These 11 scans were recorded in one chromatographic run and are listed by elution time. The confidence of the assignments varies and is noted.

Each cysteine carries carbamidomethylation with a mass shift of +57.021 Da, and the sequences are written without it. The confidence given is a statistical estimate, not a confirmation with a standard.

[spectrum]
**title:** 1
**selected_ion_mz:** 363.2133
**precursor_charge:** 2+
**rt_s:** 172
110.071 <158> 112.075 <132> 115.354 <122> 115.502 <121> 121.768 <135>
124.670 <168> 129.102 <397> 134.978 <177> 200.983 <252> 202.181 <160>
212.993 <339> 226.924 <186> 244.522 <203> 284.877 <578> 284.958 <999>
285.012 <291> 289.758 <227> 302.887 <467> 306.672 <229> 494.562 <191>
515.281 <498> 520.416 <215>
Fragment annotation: none made
Candidate: none found
Precursor neutral mass: 724.412 Da

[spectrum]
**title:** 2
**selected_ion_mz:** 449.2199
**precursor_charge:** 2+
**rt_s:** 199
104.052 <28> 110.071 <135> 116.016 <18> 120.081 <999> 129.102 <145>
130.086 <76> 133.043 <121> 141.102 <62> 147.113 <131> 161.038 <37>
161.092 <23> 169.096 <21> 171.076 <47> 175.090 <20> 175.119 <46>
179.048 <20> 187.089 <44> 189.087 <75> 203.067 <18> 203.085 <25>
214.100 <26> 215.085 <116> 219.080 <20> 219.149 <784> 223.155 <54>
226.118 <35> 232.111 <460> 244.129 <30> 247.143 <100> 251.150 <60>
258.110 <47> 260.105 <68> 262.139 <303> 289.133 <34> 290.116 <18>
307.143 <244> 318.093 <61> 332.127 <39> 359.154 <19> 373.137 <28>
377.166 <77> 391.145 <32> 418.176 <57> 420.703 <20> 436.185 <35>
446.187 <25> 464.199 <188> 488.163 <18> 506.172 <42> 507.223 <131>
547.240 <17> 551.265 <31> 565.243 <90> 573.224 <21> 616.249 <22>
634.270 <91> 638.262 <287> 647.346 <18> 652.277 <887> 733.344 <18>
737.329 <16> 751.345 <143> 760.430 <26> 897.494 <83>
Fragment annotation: none made
Candidate: unidentified
Precursor neutral mass: 896.425 Da

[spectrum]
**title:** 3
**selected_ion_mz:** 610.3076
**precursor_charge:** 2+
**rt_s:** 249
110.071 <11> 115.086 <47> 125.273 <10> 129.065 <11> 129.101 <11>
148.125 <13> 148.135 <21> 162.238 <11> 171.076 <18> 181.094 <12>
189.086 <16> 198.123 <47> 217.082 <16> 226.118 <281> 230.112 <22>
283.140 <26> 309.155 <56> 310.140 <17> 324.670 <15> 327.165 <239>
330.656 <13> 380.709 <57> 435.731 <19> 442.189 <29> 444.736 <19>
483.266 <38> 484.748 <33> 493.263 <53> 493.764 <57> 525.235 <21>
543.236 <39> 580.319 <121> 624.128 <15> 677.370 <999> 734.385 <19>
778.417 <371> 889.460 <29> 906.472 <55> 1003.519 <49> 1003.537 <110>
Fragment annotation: none made
Candidate: no reliable match
Precursor neutral mass: 1218.601 Da

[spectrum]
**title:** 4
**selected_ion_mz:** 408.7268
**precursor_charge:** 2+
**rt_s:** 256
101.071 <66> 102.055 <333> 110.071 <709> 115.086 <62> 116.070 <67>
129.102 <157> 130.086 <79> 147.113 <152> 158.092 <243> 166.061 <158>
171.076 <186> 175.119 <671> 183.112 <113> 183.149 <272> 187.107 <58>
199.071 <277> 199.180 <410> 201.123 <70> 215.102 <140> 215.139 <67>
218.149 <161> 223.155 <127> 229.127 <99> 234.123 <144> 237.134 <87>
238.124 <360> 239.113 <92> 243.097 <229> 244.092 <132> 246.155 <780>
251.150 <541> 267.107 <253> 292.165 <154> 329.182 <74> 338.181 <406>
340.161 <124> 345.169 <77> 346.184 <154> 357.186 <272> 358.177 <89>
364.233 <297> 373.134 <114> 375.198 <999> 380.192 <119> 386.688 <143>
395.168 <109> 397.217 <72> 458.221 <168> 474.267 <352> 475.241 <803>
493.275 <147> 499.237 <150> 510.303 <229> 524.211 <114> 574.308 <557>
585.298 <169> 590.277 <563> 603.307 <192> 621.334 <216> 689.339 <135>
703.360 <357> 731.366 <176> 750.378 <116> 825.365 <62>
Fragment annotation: none made
Candidate: unassigned
Precursor neutral mass: 815.439 Da

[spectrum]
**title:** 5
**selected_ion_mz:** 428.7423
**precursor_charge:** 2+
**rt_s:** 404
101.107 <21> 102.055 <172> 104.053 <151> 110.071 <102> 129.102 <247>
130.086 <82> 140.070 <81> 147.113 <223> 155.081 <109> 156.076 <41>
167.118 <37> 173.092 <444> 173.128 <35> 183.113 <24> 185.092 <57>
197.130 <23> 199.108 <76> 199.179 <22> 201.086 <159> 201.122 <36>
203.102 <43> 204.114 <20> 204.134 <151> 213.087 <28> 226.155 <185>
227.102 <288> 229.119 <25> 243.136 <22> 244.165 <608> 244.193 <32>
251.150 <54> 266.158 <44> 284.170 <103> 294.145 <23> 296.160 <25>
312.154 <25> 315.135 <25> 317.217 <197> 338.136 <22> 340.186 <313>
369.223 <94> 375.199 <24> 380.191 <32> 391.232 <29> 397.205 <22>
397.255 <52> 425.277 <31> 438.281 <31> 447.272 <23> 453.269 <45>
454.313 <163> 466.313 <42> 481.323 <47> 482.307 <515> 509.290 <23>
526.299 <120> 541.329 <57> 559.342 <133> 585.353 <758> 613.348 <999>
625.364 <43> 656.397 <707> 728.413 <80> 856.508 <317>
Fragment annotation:
mz,ion
101.11,imm. K
102.06,imm. E
129.10,y1-H2O
130.09,y1-NH3
147.11,y1
173.09,a2
201.09,b2
204.13,y2
317.22,y3
340.19,internal PEI
453.27,internal PEIL
541.33,y5-H2O
559.34,y5
656.40,y6
Candidate: AEPEILGK
Conf.: 95%
PTMs: none
Chemical formula: C38H65N9O13
Precursor neutral mass: 855.470 Da

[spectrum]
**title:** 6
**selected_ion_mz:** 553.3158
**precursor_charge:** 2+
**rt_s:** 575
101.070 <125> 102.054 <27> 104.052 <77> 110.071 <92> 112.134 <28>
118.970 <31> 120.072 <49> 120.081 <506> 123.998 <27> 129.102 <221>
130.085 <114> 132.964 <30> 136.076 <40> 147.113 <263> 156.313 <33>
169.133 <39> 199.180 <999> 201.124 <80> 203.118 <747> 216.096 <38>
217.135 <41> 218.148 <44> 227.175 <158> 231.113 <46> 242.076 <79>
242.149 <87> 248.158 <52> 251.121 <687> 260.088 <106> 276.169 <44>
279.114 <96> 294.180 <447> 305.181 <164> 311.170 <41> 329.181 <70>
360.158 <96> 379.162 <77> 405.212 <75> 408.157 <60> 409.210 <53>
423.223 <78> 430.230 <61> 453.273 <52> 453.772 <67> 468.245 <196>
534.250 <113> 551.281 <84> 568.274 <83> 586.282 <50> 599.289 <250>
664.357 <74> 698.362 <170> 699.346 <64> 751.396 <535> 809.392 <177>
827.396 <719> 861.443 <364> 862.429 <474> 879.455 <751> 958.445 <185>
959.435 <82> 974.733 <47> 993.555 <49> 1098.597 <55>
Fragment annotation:
mz,ion
101.07,imm. Q
102.05,imm. E
120.08,imm. F
129.10,y1-H2O
130.09,y1-NH3
147.11,y1
199.18,a2
201.12,internal SL
216.10,internal QS
227.18,b2
242.15,internal IQ
276.17,y2-H2O
294.18,y2
311.17,internal IQS-H2O
329.18,internal IQS
405.21,y3-H2O
423.22,y3
534.25,y4-NH3
551.28,y4
751.40,y6
861.44,y7-H2O
862.43,y7-NH3
879.46,y7
Candidate: LIQSLQEFK
Conf.: 99%
PTMs: none
Chemical formula: C51H84N12O15
Precursor neutral mass: 1104.617 Da

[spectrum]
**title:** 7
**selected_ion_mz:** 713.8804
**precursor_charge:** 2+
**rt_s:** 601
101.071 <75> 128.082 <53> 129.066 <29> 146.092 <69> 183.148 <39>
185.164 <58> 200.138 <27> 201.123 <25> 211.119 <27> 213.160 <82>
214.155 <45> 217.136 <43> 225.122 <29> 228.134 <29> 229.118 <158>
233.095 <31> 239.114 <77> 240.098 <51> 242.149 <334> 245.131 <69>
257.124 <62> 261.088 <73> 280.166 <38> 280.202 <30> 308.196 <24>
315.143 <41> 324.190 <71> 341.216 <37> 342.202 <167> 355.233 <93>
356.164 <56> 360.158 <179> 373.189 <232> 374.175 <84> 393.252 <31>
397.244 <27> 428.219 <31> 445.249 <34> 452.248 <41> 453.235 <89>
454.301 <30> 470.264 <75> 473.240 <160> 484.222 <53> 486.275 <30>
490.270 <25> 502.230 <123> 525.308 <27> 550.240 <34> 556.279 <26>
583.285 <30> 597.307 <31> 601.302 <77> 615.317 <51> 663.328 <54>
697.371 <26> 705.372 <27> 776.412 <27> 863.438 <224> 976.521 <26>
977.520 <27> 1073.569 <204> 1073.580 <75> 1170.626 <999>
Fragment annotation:
mz,ion
101.07,a1
239.11,b2-H2O
240.10,b2-NH3
257.12,b2
308.20,internal PPI
550.24,y4
663.33,y5
705.37,prec-NH3++
776.41,y6
863.44,y7
976.52,y8
977.52,y8 M+1
1073.58,y9
1170.63,y10
Candidate: QQPPISLICSQR
Conf.: 95%
PTMs: only the fixed ones
Chemical formula: C60H103N19O19S
Precursor neutral mass: 1425.746 Da

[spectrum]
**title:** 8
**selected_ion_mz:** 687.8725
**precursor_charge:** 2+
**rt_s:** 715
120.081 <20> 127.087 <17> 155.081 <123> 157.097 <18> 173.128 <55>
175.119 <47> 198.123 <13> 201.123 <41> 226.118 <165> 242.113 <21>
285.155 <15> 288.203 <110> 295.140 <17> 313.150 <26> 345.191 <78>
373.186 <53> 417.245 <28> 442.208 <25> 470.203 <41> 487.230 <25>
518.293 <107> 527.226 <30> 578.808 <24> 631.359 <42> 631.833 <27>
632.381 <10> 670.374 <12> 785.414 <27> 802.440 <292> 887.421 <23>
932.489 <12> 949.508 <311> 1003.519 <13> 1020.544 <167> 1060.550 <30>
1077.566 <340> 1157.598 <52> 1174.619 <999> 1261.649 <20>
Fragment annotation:
mz,ion
120.08,imm. F
127.09,internal PG-CO
155.08,internal PG
173.13,a2
175.12,y1
201.12,b2
226.12,internal PGA
487.23,internal PGAGFG
578.81,y12-H2O++
932.49,y9-NH3
949.51,y9
1003.52,y10-NH3
1020.54,y10
1077.57,y11
1157.60,y12-NH3
1174.62,y12
Candidate: TVPGAGFGGRRGSR
Conf.: 85%
Lower-ranked matches: TVPGAFGGGRRGSR (5%)
PTMs: none
Chemical formula: C57H95N23O17
Precursor neutral mass: 1373.730 Da

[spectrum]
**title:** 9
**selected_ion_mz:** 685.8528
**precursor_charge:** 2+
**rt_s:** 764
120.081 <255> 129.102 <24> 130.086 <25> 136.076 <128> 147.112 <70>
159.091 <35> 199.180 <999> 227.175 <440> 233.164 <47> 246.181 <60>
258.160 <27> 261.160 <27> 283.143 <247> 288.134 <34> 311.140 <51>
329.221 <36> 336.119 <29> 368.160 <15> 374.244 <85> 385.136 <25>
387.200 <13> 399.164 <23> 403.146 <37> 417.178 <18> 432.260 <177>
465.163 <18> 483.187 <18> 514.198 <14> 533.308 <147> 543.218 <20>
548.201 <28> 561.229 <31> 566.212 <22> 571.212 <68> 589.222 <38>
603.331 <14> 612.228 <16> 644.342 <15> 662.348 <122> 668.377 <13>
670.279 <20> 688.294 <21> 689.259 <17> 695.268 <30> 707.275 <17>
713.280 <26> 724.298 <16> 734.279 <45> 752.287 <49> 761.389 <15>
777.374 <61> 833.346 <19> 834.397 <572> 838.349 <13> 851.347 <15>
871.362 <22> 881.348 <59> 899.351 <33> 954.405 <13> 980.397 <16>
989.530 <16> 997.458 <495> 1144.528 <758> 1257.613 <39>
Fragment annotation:
mz,ion
120.08,imm. F
129.10,y1-H2O
130.09,y1-NH3
136.08,imm. Y
147.11,y1
159.09,imm. W
199.18,a2
227.18,b2
233.16,internal IF-CO
246.18,y2
261.16,internal IF
283.14,internal FY-CO
288.13,internal TW
311.14,internal FY
336.12,internal YGD
368.16,internal FYG
374.24,b3
387.20,internal TWV
399.16,internal ETW-H2O
403.15,internal GDET
417.18,internal ETW
432.26,y3
465.16,internal YGDE
483.19,internal FYGD
533.31,y4
644.34,y5-H2O
662.35,y5
777.37,y6
834.40,y7
997.46,y8
1144.53,y9
1257.61,y10
Candidate: IIFYGDETWVK
Conf.: 99%
PTMs: none
Chemical formula: C67H95N13O18
Precursor neutral mass: 1369.691 Da

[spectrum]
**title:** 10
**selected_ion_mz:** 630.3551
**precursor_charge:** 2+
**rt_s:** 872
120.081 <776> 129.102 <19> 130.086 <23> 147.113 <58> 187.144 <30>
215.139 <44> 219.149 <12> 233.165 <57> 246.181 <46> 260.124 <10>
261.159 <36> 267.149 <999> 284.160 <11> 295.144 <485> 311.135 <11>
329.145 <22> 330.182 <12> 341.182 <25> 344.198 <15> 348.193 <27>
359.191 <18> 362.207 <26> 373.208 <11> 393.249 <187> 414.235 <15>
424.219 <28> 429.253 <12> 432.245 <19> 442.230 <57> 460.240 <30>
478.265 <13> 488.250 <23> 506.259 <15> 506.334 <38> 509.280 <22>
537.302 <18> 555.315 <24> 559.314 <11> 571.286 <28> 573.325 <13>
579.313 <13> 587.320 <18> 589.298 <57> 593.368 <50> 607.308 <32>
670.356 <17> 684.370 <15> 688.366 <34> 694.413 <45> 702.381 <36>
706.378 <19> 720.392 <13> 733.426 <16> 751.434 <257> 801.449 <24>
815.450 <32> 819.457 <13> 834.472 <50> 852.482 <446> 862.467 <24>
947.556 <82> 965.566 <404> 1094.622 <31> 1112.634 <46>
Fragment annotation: none made
Candidate: no confident match
Precursor neutral mass: 1258.696 Da

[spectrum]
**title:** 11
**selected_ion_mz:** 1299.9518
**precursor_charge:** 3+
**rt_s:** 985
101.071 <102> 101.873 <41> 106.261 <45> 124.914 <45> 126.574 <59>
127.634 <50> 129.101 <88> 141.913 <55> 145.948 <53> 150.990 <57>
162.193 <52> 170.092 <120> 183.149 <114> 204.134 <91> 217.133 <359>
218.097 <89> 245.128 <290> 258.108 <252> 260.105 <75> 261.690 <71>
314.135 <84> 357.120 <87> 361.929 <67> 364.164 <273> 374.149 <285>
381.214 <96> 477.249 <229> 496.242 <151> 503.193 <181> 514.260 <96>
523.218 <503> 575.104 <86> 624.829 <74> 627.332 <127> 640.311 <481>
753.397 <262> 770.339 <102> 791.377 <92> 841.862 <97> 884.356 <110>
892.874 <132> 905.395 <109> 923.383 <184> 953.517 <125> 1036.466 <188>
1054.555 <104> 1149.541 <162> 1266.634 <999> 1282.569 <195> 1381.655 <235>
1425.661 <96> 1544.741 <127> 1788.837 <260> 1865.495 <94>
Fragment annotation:
mz,ion
101.07,imm. Q
129.10,y1-H2O
204.13,y2
217.13,internal PF-CO
218.10,a2
245.13,internal PF
258.11,internal QE
260.11,internal MQ
314.14,internal PDT
357.12,b3-NH3
364.16,y3
374.15,b3
477.25,y4
503.19,b4
523.22,internal PFYD
624.83,y11-H2O++
627.33,internal PDTSII
640.31,y5
753.40,y6
884.36,b16-NH3++
892.87,b16++
953.52,y8
1054.56,y9
1266.63,y11
1381.66,y12
1544.74,y13
1788.84,y15
Candidate: NMQEPIALHEM(+15.99)DTSNGVLLPFYDPDTSIIYLCGK
Conf.: 90%
PTMs: oxidation on M11
Chemical formula: C172H265N41O56S3
Precursor neutral mass: 3896.834 Da

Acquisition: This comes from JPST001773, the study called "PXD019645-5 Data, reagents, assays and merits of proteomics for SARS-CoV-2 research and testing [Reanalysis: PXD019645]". Enzyme: trypsin. These spectra were measured on Orbitrap Fusion Lumos.